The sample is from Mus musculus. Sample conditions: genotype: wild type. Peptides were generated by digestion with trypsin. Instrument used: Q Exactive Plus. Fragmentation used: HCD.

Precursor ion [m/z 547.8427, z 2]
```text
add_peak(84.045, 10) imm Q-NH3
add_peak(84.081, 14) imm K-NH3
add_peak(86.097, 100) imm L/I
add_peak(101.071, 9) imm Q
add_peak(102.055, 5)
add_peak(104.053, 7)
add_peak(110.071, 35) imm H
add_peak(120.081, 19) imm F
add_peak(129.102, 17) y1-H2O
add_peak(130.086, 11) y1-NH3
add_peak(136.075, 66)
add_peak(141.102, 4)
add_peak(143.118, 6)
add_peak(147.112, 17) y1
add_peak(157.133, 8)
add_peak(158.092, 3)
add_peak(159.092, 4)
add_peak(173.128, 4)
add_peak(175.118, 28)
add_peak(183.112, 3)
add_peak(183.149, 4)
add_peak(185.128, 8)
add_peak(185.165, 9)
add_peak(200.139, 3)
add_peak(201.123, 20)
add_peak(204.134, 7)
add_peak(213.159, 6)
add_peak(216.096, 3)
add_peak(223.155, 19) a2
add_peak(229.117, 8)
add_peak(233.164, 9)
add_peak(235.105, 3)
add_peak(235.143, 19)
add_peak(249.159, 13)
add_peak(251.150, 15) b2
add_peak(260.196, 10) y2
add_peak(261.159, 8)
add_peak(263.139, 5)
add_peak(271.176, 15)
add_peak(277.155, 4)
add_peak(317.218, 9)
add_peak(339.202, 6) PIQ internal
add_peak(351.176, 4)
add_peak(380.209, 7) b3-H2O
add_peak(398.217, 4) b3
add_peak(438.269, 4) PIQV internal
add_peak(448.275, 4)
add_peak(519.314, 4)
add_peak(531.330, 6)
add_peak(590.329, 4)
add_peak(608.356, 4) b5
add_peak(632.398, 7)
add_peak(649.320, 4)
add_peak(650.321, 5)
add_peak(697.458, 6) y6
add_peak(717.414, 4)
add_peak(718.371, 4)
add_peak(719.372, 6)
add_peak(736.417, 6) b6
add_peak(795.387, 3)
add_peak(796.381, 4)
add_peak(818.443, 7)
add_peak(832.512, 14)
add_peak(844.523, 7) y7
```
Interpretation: HLFPIQVIK (confidence 0.90)
Mods: none
Molecular formula: C54H87N13O11
Calculated mass: 1093.6648 Da
Intensity explained: 46%
Protein match: WD repeat-containing protein 7 (Wdr7, Q920I9)
Location: 559-567
Taxon: Mus musculus
Probable co-eluting peptide: VYSILASTLK (2+), giving 263.139: b2; 448.275: y4; 519.314: y5; 632.398: y6; 832.512: y8